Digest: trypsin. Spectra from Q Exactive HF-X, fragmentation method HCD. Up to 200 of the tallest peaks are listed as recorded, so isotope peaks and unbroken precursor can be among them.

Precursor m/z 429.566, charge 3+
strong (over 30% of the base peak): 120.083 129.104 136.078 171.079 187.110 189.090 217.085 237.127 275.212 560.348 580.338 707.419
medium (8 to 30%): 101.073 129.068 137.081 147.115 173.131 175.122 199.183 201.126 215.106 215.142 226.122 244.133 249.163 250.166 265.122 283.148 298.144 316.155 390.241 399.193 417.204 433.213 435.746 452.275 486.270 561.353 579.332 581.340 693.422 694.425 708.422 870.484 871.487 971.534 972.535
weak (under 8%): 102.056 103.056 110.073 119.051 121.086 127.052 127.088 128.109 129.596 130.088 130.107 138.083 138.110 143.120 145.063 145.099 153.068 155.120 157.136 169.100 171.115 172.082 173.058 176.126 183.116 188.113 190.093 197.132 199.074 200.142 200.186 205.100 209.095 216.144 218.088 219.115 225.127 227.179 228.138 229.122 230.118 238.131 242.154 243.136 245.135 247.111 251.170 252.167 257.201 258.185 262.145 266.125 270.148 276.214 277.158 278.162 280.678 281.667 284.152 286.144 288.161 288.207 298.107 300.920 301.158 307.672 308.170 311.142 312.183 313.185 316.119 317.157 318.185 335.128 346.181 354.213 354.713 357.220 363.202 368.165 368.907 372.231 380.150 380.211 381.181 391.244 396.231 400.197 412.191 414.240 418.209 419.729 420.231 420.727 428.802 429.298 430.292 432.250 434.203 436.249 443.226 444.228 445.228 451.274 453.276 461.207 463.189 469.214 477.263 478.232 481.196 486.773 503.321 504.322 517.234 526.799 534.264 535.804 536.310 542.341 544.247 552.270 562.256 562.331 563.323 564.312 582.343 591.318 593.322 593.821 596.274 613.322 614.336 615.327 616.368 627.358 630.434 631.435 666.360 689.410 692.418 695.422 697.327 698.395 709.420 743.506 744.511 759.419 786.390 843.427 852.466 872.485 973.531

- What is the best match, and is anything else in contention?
  TDVTYFGIDKK, 99%

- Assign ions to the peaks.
  147.12 y1+, 275.21 y2+, 138.11 y2++, 390.24 y3+, 503.32 y4+, 252.17 y4++, 560.35 y5+, 280.68 y5++, 707.42 y6+, 354.21 y6++, 870.48 y7+, 435.75 y7++, 971.53 y8+, 486.27 y8++, 535.80 y9++, 593.32 y10++, 217.09 b2+, 316.16 b3+, 417.20 b4+, 129.10 y1-H2O+, 130.09 y1-NH3+, 257.20 y2-H2O+, 258.19 y2-NH3+, 129.60 y2-NH3++, 372.23 y3-H2O+, 187.11 y3-NH3++, 542.34 y5-H2O+, 689.41 y6-H2O+, 852.47 y7-H2O+, 477.26 y8-H2O++, 526.80 y9-H2O++, 199.07 b2-H2O+, 298.14 b3-H2O+, 399.19 b4-H2O+, 562.26 b5-H2O+, 189.09 a2+, 288.16 a3+, 143.12 int(GI-CO), 171.12 int(GI), 173.13 int(VT-CO), 183.12 int(VT-H2O), 201.13 int(VT), 205.10 int(FG), 215.11 int(DV), 229.12 int(ID), 237.13 int(TY-CO), 244.13 int(DK), 247.11 int(TY-H2O), 265.12 int(TY), 283.15 int(YF-CO), 286.14 int(GID), 311.14 int(YF), 318.19 int(FGI), 357.22 int(IDK), 368.17 int(YFG), 412.19 int(TYF), 414.24 int(GIDK), 433.21 int(FGID), 469.21 int(TYFG), 120.08 Imm-F, 136.08 Imm-Y, 121.09 Imm-F 13C, 130.11 y1-H2O+ 13C, 137.08 Imm-Y 13C, 138.08 Imm-Y 13C2, 190.09 a2+ 13C, 218.09 b2+ 13C, 238.13 int(TY-CO) 13C, 245.14 int(DK) 13C, 266.13 int(TY) 13C, 276.21 y2+ 13C, 284.15 int(YF-CO) 13C, 317.16 b3+ 13C, 354.71 y6++ 13C, 391.24 y3+ 13C, 400.20 b4-H2O+ 13C, 418.21 b4+ 13C, 436.25 y7++ 13C, 486.77 y8++ 13C, 504.32 y4+ 13C, 536.31 y9++ 13C, 561.35 y5+ 13C, 593.82 y10++ 13C, 708.42 y6+ 13C, 709.42 y6+ 13C2, 871.49 y7+ 13C, 872.49 y7+ 13C2, 972.54 y8+ 13C, 973.53 y8+ 13C2

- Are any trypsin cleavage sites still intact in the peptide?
  1 missed, following K10.

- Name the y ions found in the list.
  y1, y2, y3, y4, y5, y6, y7, y8, y9 and y10.

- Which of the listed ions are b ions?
  b2, b3 and b4.